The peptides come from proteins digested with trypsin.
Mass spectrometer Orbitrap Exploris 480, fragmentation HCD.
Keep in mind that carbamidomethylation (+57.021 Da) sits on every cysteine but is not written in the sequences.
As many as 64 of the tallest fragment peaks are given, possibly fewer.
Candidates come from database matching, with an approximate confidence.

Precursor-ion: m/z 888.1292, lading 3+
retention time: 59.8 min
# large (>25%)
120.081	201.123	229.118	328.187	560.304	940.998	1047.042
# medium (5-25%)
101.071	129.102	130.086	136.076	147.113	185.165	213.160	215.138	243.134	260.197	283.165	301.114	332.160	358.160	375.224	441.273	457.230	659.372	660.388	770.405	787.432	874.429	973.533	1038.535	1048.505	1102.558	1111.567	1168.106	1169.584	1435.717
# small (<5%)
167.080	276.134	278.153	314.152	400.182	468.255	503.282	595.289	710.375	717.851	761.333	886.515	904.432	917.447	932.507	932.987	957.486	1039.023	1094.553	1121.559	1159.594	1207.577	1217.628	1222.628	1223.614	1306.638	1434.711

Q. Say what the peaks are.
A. 147.11 = y1+; 260.20 = y2+; 375.22 = y3+; 503.28 = y4+; 560.30 = y5+; 659.37 = y6+; 787.43 = y7+; 973.53 = y9+; 941.00 = y17++; 1047.04 = y19++; 1111.57 = y20++; 1168.11 = y21++; 1217.63 = y22++; 229.12 = b2+; 328.19 = b3+; 441.27 = b4+; 129.10 = y1-H2O+; 130.09 = y1-NH3+; 770.41 = y7-NH3+; 1102.56 = y20-H2O++; 1159.59 = y21-NH3++; 201.12 = a2+; 185.17 = internal LV-CO; 213.16 = internal LV; 215.14 = internal IE-CO; 243.13 = internal IE; 301.11 = internal GQD; 400.18 = internal VGQD; 468.26 = internal PDVR; 101.07 = immonium Q; 120.08 = immonium F; 136.08 = immonium Y

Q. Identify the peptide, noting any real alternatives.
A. DLVIEPDVRPAFSSYSVQVGQDLK
Confidence: 0.99
Next best: -

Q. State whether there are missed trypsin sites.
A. No site was missed.

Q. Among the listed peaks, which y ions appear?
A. y1, y2, y3, y4, y5, y6, y7, y9, y17, y19, y20, y21 and y22.

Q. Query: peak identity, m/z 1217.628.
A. The m/z 1217.628 peak is y22++, meaning the last 22 residues (VIEPDVRPAFSSYSVQVGQDLK), charge 2+.